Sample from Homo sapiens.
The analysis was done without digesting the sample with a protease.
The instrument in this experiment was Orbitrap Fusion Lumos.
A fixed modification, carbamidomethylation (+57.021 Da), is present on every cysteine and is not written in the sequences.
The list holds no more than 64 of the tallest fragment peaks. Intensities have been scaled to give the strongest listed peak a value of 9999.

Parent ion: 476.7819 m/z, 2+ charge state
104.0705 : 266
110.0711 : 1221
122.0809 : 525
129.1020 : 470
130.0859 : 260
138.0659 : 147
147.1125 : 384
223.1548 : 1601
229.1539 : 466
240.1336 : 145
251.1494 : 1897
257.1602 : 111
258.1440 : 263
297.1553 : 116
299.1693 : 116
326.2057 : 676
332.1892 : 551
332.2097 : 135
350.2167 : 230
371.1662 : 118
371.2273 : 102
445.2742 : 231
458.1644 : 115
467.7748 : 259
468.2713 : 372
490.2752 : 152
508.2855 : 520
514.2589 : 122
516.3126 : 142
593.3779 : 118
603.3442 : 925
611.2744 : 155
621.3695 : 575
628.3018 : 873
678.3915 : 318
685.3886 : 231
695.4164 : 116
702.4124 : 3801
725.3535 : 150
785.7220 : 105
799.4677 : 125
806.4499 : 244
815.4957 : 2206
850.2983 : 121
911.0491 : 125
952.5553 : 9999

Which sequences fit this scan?
HLVSAIGQK
Assignment confidence: very high, 99%

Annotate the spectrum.
110.07 -> imm. H; 129.10 -> y1-H2O; 130.09 -> y1-NH3; 147.11 -> y1; 223.15 -> a2; 251.15 -> b2; 257.16 -> y2-H2O; 258.14 -> y2-NH3; 299.17 -> internal IGQ; 332.19 -> y3; 332.21 -> b3-H2O; 350.22 -> b3; 371.23 -> internal LVSA; 445.27 -> y4; 467.77 -> precursor-H2O++; 468.27 -> precursor-NH3++; 490.28 -> b5-H2O; 508.29 -> b5; 516.31 -> y5; 593.38 -> a6; 603.34 -> y6; 621.37 -> b6; 678.39 -> b7; 685.39 -> y7-NH3; 702.41 -> y7; 806.45 -> b8; 815.50 -> y8; 952.56 -> precursor

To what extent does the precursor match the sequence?
The m/z should be 476.7824 in theory, so the error is -1.0 ppm.

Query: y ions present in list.
y1, y3, y4, y5, y6, y7 and y8.

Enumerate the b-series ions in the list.
b2, b3, b5, b6, b7 and b8.

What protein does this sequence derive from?
Cleavage and polyadenylation specificity factor subunit 1 (CPSF1, Q10570), residues 1181 to 1189.